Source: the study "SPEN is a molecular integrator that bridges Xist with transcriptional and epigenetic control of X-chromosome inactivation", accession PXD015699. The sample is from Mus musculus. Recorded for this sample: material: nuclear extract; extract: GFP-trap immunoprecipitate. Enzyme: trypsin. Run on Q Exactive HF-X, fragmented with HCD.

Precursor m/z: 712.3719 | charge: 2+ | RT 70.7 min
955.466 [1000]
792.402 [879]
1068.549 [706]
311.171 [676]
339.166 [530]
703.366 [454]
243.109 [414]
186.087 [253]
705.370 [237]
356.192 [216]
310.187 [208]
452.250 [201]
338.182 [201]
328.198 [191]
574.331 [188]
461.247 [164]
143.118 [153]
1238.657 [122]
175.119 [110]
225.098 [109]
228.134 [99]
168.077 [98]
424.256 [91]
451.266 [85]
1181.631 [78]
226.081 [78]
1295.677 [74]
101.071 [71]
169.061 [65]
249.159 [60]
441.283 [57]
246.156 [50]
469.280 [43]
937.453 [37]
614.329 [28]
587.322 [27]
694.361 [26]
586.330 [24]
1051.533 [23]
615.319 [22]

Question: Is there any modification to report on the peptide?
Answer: No reportable modification.

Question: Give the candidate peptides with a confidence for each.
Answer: {"QGGILYSMLTNAR": 0.99}

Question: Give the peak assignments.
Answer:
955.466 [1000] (y8)
792.402 [879] (y7)
1068.549 [706] (y9)
311.171 [676] (?)
339.166 [530] (b4-NH3)
703.366 [454] (precursor-H2O(2+))
243.109 [414] (b3)
186.087 [253] (b2)
705.370 [237] (y6)
356.192 [216] (b4)
310.187 [208] (?)
452.250 [201] (b5-NH3)
338.182 [201] (b4-H2O)
328.198 [191] (a4)
574.331 [188] (y5)
461.247 [164] (y4)
143.118 [153] (?)
1238.657 [122] (y11)
175.119 [110] (y1)
225.098 [109] (b3-H2O)
228.134 [99] (int. GGI)
168.077 [98] (b2-H2O)
424.256 [91] (?)
451.266 [85] (b5-H2O)
1181.631 [78] (y10)
226.081 [78] (b3-NH3)
1295.677 [74] (y12)
101.071 [71] (a1)
169.061 [65] (b2-NH3)
249.159 [60] (?)
441.283 [57] (a5)
246.156 [50] (y2)
469.280 [43] (b5)
937.453 [37] (y8-H2O)
614.329 [28] (b6-H2O)
587.322 [27] (?)
694.361 [26] (?)
586.330 [24] (?)
1051.533 [23] (y9-NH3)
615.319 [22] (b6-NH3)

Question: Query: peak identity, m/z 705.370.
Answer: m/z 705.370 is assigned as y6, that is, the last 6 residues (MLTNAR), charge 1+.